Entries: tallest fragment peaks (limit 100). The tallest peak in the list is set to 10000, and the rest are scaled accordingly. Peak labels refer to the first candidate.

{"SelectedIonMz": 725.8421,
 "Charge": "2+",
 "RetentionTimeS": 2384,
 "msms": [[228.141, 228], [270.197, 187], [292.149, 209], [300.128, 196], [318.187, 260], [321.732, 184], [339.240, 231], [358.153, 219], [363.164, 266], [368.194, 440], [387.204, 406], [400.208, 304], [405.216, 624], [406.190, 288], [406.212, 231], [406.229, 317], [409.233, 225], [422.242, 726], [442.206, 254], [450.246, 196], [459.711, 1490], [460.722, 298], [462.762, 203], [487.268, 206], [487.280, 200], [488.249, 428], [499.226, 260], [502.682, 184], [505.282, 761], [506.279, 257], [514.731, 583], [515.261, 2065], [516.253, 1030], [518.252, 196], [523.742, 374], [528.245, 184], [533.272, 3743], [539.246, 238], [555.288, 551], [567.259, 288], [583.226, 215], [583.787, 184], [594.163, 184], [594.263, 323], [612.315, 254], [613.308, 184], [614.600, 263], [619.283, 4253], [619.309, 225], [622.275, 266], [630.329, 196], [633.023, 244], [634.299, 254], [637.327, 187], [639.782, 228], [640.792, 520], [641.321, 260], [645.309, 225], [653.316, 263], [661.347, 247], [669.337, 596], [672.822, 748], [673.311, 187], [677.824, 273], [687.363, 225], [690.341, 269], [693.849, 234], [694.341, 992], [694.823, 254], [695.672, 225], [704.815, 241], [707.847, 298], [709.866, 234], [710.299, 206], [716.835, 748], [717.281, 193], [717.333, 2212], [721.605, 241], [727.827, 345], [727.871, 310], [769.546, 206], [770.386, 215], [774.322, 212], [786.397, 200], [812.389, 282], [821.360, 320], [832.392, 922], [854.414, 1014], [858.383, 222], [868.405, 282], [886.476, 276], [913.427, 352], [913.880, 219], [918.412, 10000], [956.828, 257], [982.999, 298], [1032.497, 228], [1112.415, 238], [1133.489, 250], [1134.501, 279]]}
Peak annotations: b3 at 318.187, int FSQ at 363.164, b4-H2O at 387.204, b4 at 405.216, y7++ at 459.711, y8-H2O++ at 514.731, b5-H2O at 515.261, b5-NH3 at 516.253, y8++ at 523.742, b5 at 533.272, y5-CH4SO at 555.288, y9++ at 567.259, b6-H2O at 612.315, b6-NH3 at 613.308, y5 at 619.283, b6 at 630.329, y10++ at 640.792, p-CH4SO++ at 693.849, p-H2O++ at 716.835, p-NH3++ at 717.333, y6 at 821.360, b7 at 832.392, y7-CH4SO at 854.414, y7 at 918.412, y9 at 1133.489, y9 M+1 at 1134.501
Rank 1: LGFSQPW[+15.9949]PEAM[+15.9949]R
Confidence: probable, 85%
Mods: oxidation on W7 and oxidation on M11 | Formula: C65H95N17O19S | Bond coverage: 6 of 11 | Protein: Angiotensin-converting enzyme (ACE, P12820) | Location: 1173-1184 | Observed mass: 1449.670 Da | Order not shown by the fragments: L1-G2, P8-R12

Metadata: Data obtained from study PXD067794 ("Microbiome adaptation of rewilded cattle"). The sample was prepared from Bos taurus. Digestion of the proteins employed trypsin. Data acquired on timsTOF Pro.